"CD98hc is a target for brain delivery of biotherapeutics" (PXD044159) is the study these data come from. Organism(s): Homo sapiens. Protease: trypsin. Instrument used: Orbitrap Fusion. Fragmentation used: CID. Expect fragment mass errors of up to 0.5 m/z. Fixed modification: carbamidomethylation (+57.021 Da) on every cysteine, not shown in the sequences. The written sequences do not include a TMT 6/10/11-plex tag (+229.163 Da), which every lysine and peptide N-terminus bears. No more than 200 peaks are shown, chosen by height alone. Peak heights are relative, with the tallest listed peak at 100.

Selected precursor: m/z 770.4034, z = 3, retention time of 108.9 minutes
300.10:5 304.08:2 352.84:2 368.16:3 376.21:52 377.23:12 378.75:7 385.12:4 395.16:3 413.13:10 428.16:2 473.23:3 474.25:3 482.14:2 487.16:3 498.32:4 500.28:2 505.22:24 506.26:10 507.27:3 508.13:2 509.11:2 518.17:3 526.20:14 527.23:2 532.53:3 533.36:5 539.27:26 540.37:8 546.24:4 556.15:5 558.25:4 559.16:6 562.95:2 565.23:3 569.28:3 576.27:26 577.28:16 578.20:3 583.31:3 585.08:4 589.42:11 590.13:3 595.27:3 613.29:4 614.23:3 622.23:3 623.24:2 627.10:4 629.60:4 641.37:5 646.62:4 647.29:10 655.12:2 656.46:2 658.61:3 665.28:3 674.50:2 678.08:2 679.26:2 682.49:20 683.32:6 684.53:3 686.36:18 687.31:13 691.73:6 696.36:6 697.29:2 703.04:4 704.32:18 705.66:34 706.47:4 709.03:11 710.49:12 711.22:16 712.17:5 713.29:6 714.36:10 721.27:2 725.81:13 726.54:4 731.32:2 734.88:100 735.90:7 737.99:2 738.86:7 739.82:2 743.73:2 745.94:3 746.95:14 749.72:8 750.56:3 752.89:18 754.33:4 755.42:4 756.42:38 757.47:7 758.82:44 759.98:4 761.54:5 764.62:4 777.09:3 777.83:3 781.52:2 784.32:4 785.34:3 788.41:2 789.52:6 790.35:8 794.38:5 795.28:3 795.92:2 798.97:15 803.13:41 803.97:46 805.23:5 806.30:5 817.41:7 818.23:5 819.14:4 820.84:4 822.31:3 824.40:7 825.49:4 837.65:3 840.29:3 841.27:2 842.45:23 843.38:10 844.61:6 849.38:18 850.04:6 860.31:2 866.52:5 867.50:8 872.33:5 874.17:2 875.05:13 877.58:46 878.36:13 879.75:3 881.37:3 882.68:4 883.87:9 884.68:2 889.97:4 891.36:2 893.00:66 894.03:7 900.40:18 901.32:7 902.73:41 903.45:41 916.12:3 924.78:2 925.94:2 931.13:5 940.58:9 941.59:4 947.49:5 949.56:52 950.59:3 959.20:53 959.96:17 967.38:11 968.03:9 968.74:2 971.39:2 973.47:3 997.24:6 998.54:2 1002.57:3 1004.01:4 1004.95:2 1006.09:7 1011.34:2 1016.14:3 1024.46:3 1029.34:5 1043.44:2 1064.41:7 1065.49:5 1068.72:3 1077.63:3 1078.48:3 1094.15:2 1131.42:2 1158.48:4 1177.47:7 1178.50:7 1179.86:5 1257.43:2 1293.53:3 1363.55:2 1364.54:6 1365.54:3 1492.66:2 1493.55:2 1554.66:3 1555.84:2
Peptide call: Q[Deamidated]YTSPEEIDAQLQAEK
Assignment confidence: 0.55
Also possible: QYTSPEEIDAQ[Deamidated]LQAEK (prob. 0.25)
The fragments leave the site open.
Neutral mass: 2308.188 Da
Annotated peaks, assuming the first: 376.21 = y1 | 902.73 = b14²⁺ | 803.13 = b12²⁺ | 576.27 = y3 | 505.22 = y2 | 704.32 = y4 | 686.36 = y4-H2O | 746.95 = b11²⁺ | 377.23 = y1+i | 710.49 = b4 | 506.26 = y2+i | 647.29 = b9²⁺ | 867.50 = b13²⁺ | 790.35 = b5-NH3 | 817.41 = y5 | 1178.50 = b8 | 1364.54 = b10 | 818.23 = y5+i | 1365.54 = b10+i | 1293.53 = b9 | 1492.66 = b11 | 1493.55 = b11+i | 1131.42 = y8